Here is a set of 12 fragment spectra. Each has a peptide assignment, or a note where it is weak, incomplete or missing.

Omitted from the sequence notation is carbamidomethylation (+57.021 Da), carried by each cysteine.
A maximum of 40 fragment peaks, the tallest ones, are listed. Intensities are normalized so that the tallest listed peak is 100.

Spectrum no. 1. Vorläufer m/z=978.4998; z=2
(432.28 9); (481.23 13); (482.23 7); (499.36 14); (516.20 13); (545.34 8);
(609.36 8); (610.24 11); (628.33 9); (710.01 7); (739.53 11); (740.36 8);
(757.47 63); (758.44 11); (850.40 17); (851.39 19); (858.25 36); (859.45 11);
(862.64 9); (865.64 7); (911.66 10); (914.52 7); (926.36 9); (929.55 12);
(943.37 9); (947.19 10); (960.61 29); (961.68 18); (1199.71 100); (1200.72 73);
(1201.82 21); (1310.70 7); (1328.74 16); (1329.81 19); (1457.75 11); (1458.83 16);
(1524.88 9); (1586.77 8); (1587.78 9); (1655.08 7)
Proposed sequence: IQKEEEPENNTVIEGVK
Probability: 0.99
Labelled peaks:
y11: 1199.71
y11 M+1: 1200.72
b6: 757.47
y15++: 858.25
y12: 1328.74
b4: 499.36
b4-H2O: 481.23
b5-H2O: 610.24
y13: 1457.75
b6 M+1: 758.44
b6-H2O: 739.53
b13: 1524.88
y4: 432.28
b5: 628.33
y14 M+1: 1587.78
y5: 545.34
y14: 1586.77
y12-H2O: 1310.70

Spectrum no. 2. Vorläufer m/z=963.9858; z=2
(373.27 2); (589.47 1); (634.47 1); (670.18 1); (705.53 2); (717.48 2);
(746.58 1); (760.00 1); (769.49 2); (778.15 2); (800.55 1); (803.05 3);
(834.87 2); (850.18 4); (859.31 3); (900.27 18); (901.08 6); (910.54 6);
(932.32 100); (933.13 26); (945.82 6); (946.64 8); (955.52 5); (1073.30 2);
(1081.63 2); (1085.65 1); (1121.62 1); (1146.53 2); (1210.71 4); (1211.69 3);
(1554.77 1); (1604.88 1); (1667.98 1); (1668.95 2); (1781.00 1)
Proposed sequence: RLPM[Oxidation]TM[Oxidation]FTAEQSELLK
Probability: 0.90
Labelled peaks:
b10: 1210.71
b10 M+1: 1211.69
y3: 373.27
y6: 717.48
b9: 1081.63
y5: 589.47
b15: 1781.00
b13: 1554.77

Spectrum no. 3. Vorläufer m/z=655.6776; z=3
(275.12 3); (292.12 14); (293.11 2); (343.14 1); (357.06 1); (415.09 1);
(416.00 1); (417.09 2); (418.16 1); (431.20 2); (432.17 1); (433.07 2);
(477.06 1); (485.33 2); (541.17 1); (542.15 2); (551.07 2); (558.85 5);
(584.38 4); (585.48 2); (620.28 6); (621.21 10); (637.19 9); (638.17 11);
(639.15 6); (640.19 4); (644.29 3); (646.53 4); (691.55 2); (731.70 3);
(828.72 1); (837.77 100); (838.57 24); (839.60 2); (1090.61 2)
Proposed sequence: YQPDGVVVHRDDPALVGK
Probability: 0.90
Labelled peaks:
y16++: 837.77
b2: 292.12
y16+++: 558.85
y6: 584.38
b2-NH3: 275.12
y12-H2O++: 644.29
y14++: 731.70
y6 M+1: 585.48

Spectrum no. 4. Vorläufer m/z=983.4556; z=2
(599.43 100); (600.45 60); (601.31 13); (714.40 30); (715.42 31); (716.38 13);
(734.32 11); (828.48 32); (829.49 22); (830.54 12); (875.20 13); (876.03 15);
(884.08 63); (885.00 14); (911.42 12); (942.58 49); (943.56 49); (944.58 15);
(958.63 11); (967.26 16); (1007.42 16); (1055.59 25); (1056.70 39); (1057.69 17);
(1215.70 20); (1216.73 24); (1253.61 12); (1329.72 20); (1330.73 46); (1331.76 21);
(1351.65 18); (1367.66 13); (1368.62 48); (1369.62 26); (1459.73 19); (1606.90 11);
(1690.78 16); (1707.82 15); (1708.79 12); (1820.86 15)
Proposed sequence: SICFENCLNNDPEILK
Probability: 0.90
Labelled peaks:
y5: 599.43
y8: 942.58
y7: 828.48
y6: 714.40
y9: 1055.59
y7 M+1: 829.49
y10: 1215.70
y11: 1329.72
b8-NH3: 1007.42
b11: 1367.66
b7: 911.42
b6-NH3: 734.32

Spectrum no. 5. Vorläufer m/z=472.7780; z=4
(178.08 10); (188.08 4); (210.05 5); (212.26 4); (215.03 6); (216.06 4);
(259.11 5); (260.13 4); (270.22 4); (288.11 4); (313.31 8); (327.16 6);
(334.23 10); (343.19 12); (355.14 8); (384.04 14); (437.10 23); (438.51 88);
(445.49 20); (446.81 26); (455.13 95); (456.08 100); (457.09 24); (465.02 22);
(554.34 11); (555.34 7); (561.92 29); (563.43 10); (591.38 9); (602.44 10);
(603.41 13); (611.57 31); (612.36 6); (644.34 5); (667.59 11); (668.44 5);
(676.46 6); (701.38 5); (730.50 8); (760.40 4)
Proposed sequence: KQPSILVGGTLKDYQIK
Probability: 0.90
Labelled peaks:
y11++: 611.57
y10++: 561.92
b13+++: 446.81
b7++: 384.04
b5: 554.34
y11-H2O++: 602.44
b3++: 178.08

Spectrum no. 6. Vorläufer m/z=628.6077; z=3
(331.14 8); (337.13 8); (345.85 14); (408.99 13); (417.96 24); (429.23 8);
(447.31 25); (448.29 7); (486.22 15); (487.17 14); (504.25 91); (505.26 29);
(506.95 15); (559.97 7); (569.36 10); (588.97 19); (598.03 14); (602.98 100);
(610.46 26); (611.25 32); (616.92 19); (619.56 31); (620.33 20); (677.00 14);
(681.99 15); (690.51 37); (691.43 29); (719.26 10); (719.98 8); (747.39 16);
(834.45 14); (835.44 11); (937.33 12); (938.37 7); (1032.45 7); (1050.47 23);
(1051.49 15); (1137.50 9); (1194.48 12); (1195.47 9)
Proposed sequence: NEEEDGYNMSDPISKR
Probability: 0.60
Labelled peaks:
y4-NH3: 486.22

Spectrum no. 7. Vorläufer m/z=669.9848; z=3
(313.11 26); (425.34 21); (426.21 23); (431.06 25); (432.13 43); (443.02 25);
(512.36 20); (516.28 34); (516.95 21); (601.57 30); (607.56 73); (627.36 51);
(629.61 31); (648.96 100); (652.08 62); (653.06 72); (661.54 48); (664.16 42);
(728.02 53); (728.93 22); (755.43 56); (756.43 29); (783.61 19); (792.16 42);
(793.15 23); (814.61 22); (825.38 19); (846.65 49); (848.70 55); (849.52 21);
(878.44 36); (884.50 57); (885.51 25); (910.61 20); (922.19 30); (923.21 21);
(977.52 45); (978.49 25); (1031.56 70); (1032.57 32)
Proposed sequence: STKDM[Oxidation]IDAVFEQDSHLR
Probability: 0.99
Labelled peaks:
y15+++: 607.56
y8: 1031.56
y7: 884.50
y6: 755.43
y5: 627.36
y14++: 846.65
b9: 977.52
b4: 432.13
parent-H2O+++: 664.16
b8: 878.44
y8++: 516.28
y8 M+1: 1032.57
y10++: 601.57
y6 M+1: 756.43
y7 M+1: 885.51
y7++: 443.02
b9 M+1: 978.49
y3: 425.34
y15++: 910.61
y4: 512.36
b14-H2O++: 783.61

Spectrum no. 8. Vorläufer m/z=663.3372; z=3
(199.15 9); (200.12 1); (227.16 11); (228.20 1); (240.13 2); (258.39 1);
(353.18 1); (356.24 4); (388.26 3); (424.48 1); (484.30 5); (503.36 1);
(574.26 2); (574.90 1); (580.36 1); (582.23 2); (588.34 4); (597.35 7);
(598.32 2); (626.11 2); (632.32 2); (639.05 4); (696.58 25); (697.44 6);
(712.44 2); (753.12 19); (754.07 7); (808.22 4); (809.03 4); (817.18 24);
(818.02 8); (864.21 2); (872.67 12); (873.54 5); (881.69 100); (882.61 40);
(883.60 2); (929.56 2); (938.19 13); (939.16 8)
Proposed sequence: ILEQIDENWSKEDLQK
Probability: 0.99
Labelled peaks:
y14++: 881.69
y11++: 696.58
y13++: 817.18
y12++: 753.12
y15++: 938.19
y14-H2O++: 872.67
b2: 227.16
a2: 199.15
b5: 597.35
b4: 484.30
y10++: 639.05
b3: 356.24
y3: 388.26
b5 M+1: 598.32

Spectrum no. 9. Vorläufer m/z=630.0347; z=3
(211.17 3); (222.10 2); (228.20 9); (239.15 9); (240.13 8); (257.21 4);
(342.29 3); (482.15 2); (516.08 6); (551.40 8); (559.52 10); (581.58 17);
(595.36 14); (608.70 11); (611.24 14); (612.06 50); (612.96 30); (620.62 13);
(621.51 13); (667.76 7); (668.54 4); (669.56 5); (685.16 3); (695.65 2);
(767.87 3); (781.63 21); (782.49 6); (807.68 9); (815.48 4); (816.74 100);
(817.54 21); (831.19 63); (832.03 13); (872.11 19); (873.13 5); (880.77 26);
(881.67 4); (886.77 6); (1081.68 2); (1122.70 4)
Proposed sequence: KQPSILVGGTLKDYQIK
Probability: 0.90
Labelled peaks:
y15++: 816.74
b9 or y16++: 880.77
b16+++ or y16-H2O+++: 581.58
y15-H2O++: 807.68
y4: 551.40
b6: 667.76
b13++: 669.56
y10: 1122.70
b2: 257.21

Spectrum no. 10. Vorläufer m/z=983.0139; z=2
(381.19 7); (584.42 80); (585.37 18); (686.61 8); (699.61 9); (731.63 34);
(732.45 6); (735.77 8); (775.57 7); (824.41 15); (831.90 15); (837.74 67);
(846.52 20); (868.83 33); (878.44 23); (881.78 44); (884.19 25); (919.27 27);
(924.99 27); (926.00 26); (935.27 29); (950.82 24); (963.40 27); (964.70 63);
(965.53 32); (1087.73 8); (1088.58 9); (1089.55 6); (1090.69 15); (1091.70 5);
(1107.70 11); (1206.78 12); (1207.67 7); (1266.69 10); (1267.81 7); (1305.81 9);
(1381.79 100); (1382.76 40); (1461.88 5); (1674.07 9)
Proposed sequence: YQPDGVVVHRDDPALVGK
Probability: 0.99
Labelled peaks:
b12: 1381.79
y6: 584.42
y16++: 837.74
b16++: 881.78
b12 M+1: 1382.76
y14++: 731.63
y6 M+1: 585.37
y10-NH3: 1090.69
y11: 1206.78
y10: 1107.70
b11: 1266.69
y12: 1305.81
y16: 1674.07
y7: 699.61
b14++: 775.57
y11 M+1: 1207.67
b11 M+1: 1267.81
y14: 1461.88
y10-NH3 M+1: 1091.70

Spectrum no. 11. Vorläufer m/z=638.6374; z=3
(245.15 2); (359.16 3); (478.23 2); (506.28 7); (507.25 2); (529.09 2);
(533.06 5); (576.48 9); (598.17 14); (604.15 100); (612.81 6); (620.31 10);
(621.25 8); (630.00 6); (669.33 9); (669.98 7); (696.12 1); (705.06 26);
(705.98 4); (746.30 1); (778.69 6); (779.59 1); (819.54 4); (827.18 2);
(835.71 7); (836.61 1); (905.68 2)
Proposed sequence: DENFASVSPAGPSSVHNAK
Probability: 0.90
Labelled peaks:
y15++: 705.06
y14++: 669.33
y12++: 576.48
y17++: 835.71
b4: 506.28
y16++: 778.69
y11++: 533.06
b3: 359.16
a4: 478.23
b2: 245.15
b4 M+1: 507.25

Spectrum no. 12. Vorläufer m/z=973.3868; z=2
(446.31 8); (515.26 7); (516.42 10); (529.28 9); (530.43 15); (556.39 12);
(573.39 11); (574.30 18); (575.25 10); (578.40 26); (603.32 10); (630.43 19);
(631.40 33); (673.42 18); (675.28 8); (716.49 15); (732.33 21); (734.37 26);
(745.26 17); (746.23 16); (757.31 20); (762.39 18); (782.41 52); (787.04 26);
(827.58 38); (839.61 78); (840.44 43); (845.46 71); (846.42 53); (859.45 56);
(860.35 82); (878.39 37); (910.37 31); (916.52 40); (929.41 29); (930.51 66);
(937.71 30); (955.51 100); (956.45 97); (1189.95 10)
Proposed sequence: not identified

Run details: The sample material stems from Saccharomyces cerevisiae. The study asks whether the histone H3K4 methyltransferase complex SET1C/COMPASS interacts with and methylates the SWI/SNF remodeler subunit Snf2 in vivo. GFP-tagged Snf2 was affinity-purified with GFP nanobodies from wild-type and set1 deletion yeast strains (three biological replicates each, plus untagged controls), and co-purifying proteins and modifications were identified by LC-MS/MS. enzyme=trypsin. These spectra were measured on Orbitrap Fusion. The fragment scans are low resolution (about ±0.5 m/z).